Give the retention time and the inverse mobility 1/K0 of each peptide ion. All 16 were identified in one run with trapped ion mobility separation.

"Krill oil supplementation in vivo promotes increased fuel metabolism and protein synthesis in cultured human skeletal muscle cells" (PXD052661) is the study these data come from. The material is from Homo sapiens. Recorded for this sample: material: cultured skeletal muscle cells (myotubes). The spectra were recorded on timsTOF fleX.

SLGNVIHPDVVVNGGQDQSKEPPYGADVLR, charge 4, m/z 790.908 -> 1/K0 0.950, RT 32.0 min
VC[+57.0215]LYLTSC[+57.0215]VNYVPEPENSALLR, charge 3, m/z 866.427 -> 1/K0 0.893, RT 45.3 min
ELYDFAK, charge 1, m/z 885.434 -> 1/K0 1.250, RT 21.7 min
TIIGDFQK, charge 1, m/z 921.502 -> 1/K0 1.268, RT 21.1 min
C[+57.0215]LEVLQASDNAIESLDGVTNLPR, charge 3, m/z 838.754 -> 1/K0 0.991, RT 51.7 min
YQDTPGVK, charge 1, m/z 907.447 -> 1/K0 1.250, RT 8.4 min
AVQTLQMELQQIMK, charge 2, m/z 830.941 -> 1/K0 0.986, RT 44.7 min
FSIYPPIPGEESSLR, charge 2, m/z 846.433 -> 1/K0 0.977, RT 39.6 min
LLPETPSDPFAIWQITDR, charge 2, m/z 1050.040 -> 1/K0 1.078, RT 54.6 min
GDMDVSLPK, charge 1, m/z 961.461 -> 1/K0 1.275, RT 21.4 min
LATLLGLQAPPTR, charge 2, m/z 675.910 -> 1/K0 0.900, RT 34.7 min
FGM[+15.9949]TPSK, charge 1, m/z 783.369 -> 1/K0 1.165, RT 7.4 min
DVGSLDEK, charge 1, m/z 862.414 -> 1/K0 1.217, RT 10.4 min
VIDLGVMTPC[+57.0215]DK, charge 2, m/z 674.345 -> 1/K0 0.881, RT 30.7 min
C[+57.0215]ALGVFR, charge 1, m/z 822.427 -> 1/K0 1.195, RT 21.2 min
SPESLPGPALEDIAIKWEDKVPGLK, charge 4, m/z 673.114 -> 1/K0 0.860, RT 48.8 min